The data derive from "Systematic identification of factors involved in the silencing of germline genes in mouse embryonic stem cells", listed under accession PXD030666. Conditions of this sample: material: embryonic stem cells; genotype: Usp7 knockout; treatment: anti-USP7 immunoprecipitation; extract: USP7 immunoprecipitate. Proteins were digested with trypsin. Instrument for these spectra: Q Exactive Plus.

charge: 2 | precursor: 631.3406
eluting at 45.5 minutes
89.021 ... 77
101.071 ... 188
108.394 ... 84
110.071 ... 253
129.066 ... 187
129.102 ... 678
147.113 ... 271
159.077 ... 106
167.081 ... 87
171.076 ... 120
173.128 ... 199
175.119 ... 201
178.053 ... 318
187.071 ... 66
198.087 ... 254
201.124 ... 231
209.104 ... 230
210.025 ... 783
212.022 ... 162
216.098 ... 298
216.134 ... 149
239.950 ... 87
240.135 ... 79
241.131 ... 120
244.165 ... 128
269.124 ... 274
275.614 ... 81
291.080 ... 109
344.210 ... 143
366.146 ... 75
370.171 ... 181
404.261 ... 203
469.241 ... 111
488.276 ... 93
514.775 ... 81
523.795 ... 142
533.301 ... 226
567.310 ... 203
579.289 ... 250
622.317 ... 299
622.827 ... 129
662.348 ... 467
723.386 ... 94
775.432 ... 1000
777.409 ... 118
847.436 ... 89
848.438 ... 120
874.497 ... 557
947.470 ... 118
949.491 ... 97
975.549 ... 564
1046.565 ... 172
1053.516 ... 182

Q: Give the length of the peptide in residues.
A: 12 residues.

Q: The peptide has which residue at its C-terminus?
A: That is lysine (K).

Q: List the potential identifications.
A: GASATVLEETRK (very strong, 99%)

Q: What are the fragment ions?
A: a2 (101.07) | b2 (129.07) | y1-18 (129.10) | y1 (147.11) | int AS (159.08) | int TV-28 (173.13) | b3-18 (198.09) | int TV (201.12) | b3 (216.10) | b4-18 (269.12) | b5-18 (370.17) | y3 (404.26) | b6-18 (469.24) | y8(2+) (488.28) | y9(2+) (523.80) | y4 (533.30) | y10(2+) (567.31) | parent-17(2+) (622.83) | y5 (662.35) | y6 (775.43) | y7 (874.50) | y8 (975.55)

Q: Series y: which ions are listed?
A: y1, y3, y4, y5, y6, y7, y8, y9 and y10.

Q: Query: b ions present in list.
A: b2 and b3.

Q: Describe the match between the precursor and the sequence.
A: We calculate m/z 631.3410, so the error is -0.6 ppm.